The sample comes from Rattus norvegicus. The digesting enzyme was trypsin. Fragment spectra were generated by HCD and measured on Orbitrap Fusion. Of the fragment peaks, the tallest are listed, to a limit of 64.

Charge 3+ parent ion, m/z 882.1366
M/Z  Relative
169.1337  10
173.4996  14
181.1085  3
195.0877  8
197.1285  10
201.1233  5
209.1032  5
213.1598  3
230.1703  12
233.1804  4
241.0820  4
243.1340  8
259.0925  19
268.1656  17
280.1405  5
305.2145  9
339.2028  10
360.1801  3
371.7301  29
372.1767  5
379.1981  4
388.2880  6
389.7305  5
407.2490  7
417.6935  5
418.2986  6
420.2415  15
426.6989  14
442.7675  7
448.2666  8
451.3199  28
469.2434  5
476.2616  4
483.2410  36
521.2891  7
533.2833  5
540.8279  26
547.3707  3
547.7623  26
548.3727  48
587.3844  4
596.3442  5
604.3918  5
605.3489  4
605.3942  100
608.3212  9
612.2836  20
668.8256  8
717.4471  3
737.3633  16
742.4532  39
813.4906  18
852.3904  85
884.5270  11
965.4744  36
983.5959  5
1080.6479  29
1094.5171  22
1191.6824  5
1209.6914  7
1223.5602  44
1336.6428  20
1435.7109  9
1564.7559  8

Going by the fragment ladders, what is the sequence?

Precursor (3+) at m/z 882.1366: neutral mass 2643.388 Da.

y series (read from the C-terminus; start 19.018, water plus a proton):
y1 451.3199: +432.3021 = K(+304.21)
y2 548.3727: +97.0528 = P
y3 605.3942: +57.0215 = G
y4 742.4532: +137.0590 = H
y5 813.4906: +71.0374 = A
y6 884.5270: +71.0364 = A
y7 983.5959: +99.0689 = V
y8 1080.6479: +97.0520 = P
y9 1209.6914: +129.0435 = E
The last y ion falls 1434.70 short of MH+, which corresponds to a gap, left open

b ladder (N-terminus first), start = proton (1.007):
b1 420.2415: +419.2342 = D with the terminal +304.21
b2 521.2891: +101.0476 = T
b3 608.3212: +87.0321 = S
b4 737.3633: +129.0421 = E
b5 852.3904: +115.0271 = D
b6 965.4744: +113.0840 = L/I
b7 1094.5171: +129.0427 = E
b8 1223.5602: +129.0431 = E
b9 1336.6428: +113.0826 = L/I
b10 1435.7109: +99.0681 = V
b11 1564.7559: +129.0450 = E

Record: peptide [TMTpro]-DTSEDIEELVEPVAAHGPK[TMTpro], matched; mass 2643.389 Da, calculated. Note that the steps do not separate L from I.

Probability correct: 0.99
Marked peaks:
* 169.1337 = int(PV-CO)
* 181.1085 = int(AH-CO)
* 195.0877 = int(HG)
* 197.1285 = int(PV)
* 209.1032 = int(AH)
* 213.1598 = int(LV)
* 241.0820 = int(EE-H2O)
* 243.1340 = int(IE)
* 259.0925 = int(EE)
* 268.1656 = int(PVA)
* 280.1405 = int(AAH)
* 305.2145 = cleaved tag
* 339.2028 = int(PVAA)
* 371.7301 = y4^2+
* 372.1767 = int(IEE)
* 407.2490 = y5^2+
* 420.2415 = b1
* 442.7675 = y6^2+
* 451.3199 = y1
* 476.2616 = int(PVAAH)
* 521.2891 = b2
* 533.2833 = int(PVAAHG)
* 540.8279 = y8^2+
* 548.3727 = y2
* 587.3844 = y3-H2O
* 596.3442 = y9-H2O^2+
* 605.3489 = y9^2+
* 605.3942 = y3
* 608.3212 = b3
* 737.3633 = b4
* 742.4532 = y4
* 813.4906 = y5
* 852.3904 = b5
* 884.5270 = y6
* 965.4744 = b6
* 983.5959 = y7
* 1080.6479 = y8
* 1094.5171 = b7
* 1191.6824 = y9-H2O
* 1209.6914 = y9
* 1223.5602 = b8
* 1336.6428 = b9
* 1435.7109 = b10
* 1564.7559 = b11